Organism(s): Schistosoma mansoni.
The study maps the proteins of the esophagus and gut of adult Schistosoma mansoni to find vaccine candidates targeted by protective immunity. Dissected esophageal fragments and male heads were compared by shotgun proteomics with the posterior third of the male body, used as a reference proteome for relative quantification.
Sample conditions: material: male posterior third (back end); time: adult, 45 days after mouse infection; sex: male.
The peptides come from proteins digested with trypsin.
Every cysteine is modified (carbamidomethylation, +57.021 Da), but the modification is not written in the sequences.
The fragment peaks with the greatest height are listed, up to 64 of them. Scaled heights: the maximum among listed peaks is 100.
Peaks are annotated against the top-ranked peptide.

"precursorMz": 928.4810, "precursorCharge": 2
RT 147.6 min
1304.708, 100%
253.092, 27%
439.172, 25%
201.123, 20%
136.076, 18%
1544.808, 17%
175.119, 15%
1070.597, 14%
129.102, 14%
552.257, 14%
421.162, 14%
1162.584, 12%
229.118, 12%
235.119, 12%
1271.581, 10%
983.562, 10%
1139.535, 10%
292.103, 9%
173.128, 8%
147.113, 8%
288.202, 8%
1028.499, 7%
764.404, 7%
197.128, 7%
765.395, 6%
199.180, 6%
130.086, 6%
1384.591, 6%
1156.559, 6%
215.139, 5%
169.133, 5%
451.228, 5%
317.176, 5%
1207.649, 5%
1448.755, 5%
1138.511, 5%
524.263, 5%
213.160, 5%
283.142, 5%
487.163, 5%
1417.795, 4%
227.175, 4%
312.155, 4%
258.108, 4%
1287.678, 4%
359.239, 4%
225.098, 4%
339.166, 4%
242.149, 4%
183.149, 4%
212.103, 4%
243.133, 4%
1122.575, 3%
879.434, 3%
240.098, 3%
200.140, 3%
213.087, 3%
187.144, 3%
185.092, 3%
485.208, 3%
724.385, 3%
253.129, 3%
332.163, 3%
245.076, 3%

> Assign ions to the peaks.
[(169.133, "int PV-CO"), (175.119, "y1"), (185.092, "int SP"), (197.128, "int PV"), (215.139, "int LE-CO"), (225.098, "a2"), (235.119, "int PH"), (243.133, "int LE"), (253.092, "b2"), (288.202, "y2"), (359.239, "y3"), (421.162, "b3-H2O"), (439.172, "b3"), (524.263, "a4"), (552.257, "b4"), (983.562, "y8"), (1070.597, "y9"), (1207.649, "y10"), (1287.678, "y11-NH3"), (1304.708, "y11"), (1417.795, "y12")]

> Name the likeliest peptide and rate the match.
HDWLPHSPVWLEALR
Confidence: 99%
Runners-up: none

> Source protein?
Cytochrome b-c1 complex subunit 7 (O01374), residues 46 to 60.

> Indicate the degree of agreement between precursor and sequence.
Theoretical m/z = 928.4837, thus error = -3.0 ppm.

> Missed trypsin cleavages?
None present.

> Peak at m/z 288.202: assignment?
That peak, m/z 288.202, is y2: the last 2 residues (LR), charge 1+.